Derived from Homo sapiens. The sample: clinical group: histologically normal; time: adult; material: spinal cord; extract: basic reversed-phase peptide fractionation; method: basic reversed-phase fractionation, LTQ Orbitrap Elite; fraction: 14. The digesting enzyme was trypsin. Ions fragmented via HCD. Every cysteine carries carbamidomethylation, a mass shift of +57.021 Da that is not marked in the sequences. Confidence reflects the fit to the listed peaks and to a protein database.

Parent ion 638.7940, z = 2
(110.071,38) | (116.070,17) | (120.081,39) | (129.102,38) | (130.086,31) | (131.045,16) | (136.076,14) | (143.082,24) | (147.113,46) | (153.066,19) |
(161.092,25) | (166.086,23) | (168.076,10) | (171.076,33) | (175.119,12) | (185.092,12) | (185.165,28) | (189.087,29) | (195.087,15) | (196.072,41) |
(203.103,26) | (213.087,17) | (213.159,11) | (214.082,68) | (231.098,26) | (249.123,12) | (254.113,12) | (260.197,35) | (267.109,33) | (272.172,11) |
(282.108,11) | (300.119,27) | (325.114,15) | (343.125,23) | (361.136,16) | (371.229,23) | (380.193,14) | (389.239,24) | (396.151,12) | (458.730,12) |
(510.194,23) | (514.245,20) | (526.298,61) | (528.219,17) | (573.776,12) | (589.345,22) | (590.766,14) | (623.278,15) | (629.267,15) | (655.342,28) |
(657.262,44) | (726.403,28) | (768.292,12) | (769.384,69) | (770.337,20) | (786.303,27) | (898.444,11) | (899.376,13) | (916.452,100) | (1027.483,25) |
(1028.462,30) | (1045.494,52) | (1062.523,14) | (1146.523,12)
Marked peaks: y1 +K = 147.113, y2 +L = 260.197, y3 +E = 389.239, y4 +H = 526.298, y5 +E = 655.342, y6 +N = 769.384, y7 +F = 916.452, y7++ = 458.730, y8 +E = 1045.494, y9++ +T = 573.776, b1 +[Carbamyl]-S = 131.045, b3 +TE = 361.136, y1-H2O = 129.102, y1-NH3 = 130.086, y3-H2O = 371.229, y7-H2O = 898.444, y8-H2O = 1027.483, y8-NH3 = 1028.462, y8-H2O++ = 514.245, b2-H2O = 214.082, b3-H2O = 343.125, internal TE-CO = 203.103, internal TE-H2O = 213.087, internal TE = 231.098, internal EH = 267.109, internal HEL = 380.193, internal EHE = 396.151, internal NEHE = 510.194, internal FNEH = 528.219, immonium H = 110.071, immonium F = 120.081
Potential peptides:
  [Carbamyl]-STEFNEHELK (confidence 99%)
Modifications: carbamylation on the N-terminus
Calculated mass: 1275.5731 Da
Share of listed intensity explained: 61%
Backbone bonds with an ion: 9 of 9
Source protein: Visinin-like protein 1 (VSNL1, P62760)
Position in protein: 19-28
Species: Homo sapiens